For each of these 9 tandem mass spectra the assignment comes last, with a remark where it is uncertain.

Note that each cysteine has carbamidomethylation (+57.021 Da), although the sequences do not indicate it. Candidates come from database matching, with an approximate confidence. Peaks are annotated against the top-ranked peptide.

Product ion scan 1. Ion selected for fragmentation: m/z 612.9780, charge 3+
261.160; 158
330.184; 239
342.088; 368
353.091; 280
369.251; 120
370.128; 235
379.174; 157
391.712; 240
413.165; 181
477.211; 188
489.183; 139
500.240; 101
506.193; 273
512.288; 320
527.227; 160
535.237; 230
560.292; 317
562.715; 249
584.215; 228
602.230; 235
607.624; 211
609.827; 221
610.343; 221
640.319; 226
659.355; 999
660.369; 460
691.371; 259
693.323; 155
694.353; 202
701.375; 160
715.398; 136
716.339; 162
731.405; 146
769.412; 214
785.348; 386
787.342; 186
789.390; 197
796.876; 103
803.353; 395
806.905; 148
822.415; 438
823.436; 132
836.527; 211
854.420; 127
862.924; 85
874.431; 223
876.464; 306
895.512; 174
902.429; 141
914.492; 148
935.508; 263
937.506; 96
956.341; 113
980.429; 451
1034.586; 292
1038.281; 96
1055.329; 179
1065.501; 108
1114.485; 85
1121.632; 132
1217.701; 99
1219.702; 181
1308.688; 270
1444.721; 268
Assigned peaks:
* 512.288 = y4
* 659.355 = y5
* 330.184 = y5++
* 822.415 = y6
* 935.508 = y7
* 1034.586 = y8
* 1121.632 = y9
* 609.827 = y10++
* 261.160 = b2
* 716.339 = b6
* 803.353 = b7
* 902.429 = b8
* 1444.721 = y12-NH3
* 785.348 = b7-H2O
* 874.431 = a8
Candidate: IFDQDPSVLYFSIHR
Confidence in the match: very high
Modifications: none
Termini: one end was not made by the enzyme
Order not fixed by the main ion series: I1-F2, D3-D5, S12-R15

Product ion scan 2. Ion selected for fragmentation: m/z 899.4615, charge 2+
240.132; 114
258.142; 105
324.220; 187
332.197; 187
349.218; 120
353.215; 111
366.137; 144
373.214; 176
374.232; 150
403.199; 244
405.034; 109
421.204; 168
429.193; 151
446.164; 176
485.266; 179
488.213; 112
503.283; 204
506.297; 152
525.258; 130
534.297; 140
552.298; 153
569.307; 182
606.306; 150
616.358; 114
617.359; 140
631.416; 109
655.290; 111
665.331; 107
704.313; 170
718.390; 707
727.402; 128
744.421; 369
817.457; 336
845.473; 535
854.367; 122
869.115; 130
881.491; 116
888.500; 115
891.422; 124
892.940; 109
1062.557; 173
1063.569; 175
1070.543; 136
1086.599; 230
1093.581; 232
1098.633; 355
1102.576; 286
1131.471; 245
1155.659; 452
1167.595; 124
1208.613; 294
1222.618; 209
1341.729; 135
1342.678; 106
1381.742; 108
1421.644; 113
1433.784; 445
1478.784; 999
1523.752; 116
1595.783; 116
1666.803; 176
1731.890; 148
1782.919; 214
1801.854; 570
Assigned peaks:
* 374.232 = y3
* 503.283 = y4
* 616.358 = y5
* 744.421 = y6
* 845.473 = y7
* 1093.581 = y9
* 1222.618 = y10
* 332.197 = b3
* 704.313 = b6
* 485.266 = y4-H2O
* 727.402 = y6-NH3
* 617.359 = y5 M+1
Candidate: FLAQDETFTQLENLK at M+1
Confidence in the match: very high
Modifications: none
Order not fixed by the main ion series: F1-A3, Q4-D5, T7-F8, N13-K15

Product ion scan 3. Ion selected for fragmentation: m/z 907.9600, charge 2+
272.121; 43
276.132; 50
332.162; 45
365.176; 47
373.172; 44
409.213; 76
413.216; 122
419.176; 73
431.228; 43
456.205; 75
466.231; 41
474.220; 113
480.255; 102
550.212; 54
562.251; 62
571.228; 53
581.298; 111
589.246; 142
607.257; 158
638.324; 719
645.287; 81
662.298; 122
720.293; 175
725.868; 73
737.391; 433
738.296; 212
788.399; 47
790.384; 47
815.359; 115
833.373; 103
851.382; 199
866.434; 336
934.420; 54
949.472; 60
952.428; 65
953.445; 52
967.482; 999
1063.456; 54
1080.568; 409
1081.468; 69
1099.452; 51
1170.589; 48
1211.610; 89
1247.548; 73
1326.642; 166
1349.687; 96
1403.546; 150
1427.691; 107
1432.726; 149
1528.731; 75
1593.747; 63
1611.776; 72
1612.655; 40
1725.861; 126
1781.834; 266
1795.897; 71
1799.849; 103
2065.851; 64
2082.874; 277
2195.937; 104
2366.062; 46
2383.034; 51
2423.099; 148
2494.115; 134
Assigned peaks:
* 365.176 = y3
* 466.231 = y4
* 480.255 = y9++
* 1170.589 = y11
* 332.162 = b3
* 431.228 = b4
* 1349.687 = b13
* 725.868 = b14++
* 1725.861 = b16
* 413.216 = b4-H2O
* 1432.726 = b14-H2O
Candidate: IMSVVDPNHSGLVTFQA
Confidence in the match: high
Modifications: none
Termini: one end was not made by the enzyme
Order not fixed by the main ion series: I1-S3, V5-D6, P7-N8, H9-V13, F15-Q16

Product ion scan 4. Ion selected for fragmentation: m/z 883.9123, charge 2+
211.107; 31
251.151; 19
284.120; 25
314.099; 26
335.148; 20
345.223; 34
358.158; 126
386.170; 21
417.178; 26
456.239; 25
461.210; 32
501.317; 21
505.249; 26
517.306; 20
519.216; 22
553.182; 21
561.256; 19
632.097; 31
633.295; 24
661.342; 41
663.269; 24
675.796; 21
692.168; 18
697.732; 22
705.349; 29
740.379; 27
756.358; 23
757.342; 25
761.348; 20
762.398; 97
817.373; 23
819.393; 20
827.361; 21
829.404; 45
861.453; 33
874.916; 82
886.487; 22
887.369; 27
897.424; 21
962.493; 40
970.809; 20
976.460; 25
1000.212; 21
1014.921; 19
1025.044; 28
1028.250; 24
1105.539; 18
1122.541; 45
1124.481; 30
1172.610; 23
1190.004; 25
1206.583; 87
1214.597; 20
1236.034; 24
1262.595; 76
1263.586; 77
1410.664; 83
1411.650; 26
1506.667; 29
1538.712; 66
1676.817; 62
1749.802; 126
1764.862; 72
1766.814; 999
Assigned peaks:
* 345.223 = y3
* 501.317 = y5
* 661.342 = y6
* 762.398 = y7
* 861.453 = y8
* 962.493 = y9
* 1122.541 = y10
* 705.349 = y13++
* 1538.712 = y14
* 819.393 = y15++
* 358.158 = b3
* 761.348 = y14-NH3++
* 211.107 = b2-H2O
* 874.916 = p-H2O++
* 1766.814 = p
* 417.178 = int(EVGM)
Candidate: EVEVGMCTVTCGVGIR
Confidence in the match: moderate

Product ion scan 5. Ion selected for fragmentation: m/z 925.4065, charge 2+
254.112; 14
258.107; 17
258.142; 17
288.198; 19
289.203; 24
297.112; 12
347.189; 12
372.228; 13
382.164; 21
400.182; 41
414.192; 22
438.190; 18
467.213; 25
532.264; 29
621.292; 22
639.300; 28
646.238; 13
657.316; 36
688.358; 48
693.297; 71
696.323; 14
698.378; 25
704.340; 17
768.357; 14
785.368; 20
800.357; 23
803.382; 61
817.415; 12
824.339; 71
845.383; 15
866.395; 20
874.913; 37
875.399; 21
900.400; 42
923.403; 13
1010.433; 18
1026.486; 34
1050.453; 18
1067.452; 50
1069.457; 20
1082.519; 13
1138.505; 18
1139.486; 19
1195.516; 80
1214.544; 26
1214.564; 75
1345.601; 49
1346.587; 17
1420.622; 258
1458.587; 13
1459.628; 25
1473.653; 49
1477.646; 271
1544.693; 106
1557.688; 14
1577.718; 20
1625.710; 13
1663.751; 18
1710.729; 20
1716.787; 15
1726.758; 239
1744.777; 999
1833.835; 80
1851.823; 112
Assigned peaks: no assignments
Candidate: no confident match

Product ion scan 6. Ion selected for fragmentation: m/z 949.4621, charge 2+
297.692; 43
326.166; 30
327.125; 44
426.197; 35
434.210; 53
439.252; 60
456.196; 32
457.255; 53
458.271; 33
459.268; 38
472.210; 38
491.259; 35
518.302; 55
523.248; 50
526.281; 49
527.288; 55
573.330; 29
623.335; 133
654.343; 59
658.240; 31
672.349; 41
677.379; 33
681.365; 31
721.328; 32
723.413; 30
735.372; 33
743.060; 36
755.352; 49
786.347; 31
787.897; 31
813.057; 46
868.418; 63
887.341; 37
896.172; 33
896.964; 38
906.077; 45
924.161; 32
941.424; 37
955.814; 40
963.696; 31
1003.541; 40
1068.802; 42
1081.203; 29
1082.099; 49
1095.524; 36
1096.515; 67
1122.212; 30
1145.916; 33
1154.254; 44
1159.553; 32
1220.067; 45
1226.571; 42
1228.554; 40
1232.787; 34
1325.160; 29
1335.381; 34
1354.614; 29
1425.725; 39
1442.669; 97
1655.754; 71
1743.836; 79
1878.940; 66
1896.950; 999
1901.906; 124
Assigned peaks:
* 623.335 = y5
* 1095.524 = y9
* 1226.571 = y10
* 1354.614 = y11
* 721.328 = y12++
* 1655.754 = y14
* 672.349 = b6
* 326.166 = b3-H2O
* 439.252 = b4-H2O
* 526.281 = b5-H2O
* 654.343 = b6-H2O
Candidate: LETLSQMDDLEEFLSK
Confidence in the match: high
Modifications: none
Termini: one end was not made by the enzyme
Order not fixed by the main ion series: L1-E2, T3-L4, D8-E11, E12-K16

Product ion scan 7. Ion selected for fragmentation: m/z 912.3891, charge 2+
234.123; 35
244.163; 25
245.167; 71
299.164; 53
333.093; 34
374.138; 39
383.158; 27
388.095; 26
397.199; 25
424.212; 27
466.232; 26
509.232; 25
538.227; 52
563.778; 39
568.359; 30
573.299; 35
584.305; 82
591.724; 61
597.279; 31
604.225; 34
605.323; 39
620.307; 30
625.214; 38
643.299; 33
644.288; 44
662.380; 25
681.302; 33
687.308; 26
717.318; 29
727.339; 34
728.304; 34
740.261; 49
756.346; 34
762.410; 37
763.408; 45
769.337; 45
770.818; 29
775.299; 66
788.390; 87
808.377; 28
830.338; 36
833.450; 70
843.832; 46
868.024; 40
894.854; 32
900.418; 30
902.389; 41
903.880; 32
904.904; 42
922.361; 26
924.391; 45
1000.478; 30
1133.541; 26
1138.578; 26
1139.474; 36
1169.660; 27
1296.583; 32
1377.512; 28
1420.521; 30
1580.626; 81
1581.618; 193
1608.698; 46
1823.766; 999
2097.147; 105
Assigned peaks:
* 244.163 = y2
* 509.232 = y5
* 924.391 = y9
* 1139.474 = y11
* 717.318 = y13++
* 538.227 = b4
* 1580.626 = b14
* 830.338 = y15-NH3++
* 374.138 = b3-NH3
* 234.123 = a2
* 903.880 = p-NH3++
* 1823.766 = p
Candidate: FNEFFSQSCAPGADPK, carrying a sodium ion in place of a proton (+21.982 Da) at an undetermined site
Confidence in the match: very low

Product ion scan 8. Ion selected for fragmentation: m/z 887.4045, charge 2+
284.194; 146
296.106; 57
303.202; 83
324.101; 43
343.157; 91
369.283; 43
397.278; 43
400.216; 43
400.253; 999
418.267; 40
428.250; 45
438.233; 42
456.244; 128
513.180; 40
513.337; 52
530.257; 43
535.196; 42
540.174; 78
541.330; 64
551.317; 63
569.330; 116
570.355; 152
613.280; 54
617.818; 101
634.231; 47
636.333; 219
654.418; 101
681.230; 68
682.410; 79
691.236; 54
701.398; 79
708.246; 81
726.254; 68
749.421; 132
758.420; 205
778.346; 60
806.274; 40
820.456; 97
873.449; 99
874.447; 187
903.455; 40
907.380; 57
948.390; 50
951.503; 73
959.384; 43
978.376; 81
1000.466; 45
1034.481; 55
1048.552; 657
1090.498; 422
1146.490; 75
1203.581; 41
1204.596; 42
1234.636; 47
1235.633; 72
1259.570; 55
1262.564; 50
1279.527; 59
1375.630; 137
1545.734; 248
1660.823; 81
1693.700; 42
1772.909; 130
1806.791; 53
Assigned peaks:
* 418.267 = y4
* 636.333 = y6
* 749.421 = y7
* 820.456 = y8
* 951.503 = y9
* 1048.552 = y10
* 1234.636 = y11
* 617.818 = y11++
* 324.101 = b2
* 540.174 = b4
* 726.254 = b5
* 400.253 = y4-H2O
* 708.246 = b5-H2O
* 806.274 = b6-NH3
* 296.106 = a2
Candidate: YCN[Deamidated]TWPMAISMLASK
Confidence in the match: very high
Modifications: deamidation on N3
Order not fixed by the main ion series: Y1-C2, N3-T4, S10-M11, L12-K15

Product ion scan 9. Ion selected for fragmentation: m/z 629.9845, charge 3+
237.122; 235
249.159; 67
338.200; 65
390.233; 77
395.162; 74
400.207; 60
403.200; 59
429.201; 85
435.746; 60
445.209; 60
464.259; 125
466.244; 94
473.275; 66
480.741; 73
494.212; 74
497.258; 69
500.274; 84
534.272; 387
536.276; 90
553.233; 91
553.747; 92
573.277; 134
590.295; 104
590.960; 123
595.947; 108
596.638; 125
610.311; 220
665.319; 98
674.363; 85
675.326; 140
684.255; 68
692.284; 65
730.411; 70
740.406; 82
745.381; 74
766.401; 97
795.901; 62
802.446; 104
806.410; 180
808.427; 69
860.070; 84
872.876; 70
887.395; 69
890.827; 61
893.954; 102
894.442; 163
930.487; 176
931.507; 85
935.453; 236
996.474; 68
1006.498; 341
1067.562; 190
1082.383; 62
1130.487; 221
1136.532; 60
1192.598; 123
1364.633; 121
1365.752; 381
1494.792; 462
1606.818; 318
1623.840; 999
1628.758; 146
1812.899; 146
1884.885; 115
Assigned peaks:
* 730.411 = y6
* 930.487 = y8
* 1365.752 = y12
* 1494.792 = y13
* 1623.840 = y14
* 893.954 = y15++
* 1628.758 = b14
* 1606.818 = y14-NH3
* 237.122 = a2
* 429.201 = int(EEGL)
* 466.244 = int(KHEA)
Candidate: TYEEGLKHEAN[Deamidated]NLQLK
Confidence in the match: low
Other candidates: TYEEGLKHEANN[Deamidated]LQLK - low; TYEEGLKHEANNLQ[Deamidated]LK - very low
Localization is not certain.

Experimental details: Derived from Mus musculus. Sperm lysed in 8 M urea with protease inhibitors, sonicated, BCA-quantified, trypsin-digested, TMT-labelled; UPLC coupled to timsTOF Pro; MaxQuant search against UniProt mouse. Proteolysis was carried out with trypsin. What were the spectra measured on? timsTOF Pro. Fragment peaks have been charge-reduced to 1+ wherever their charge could be determined.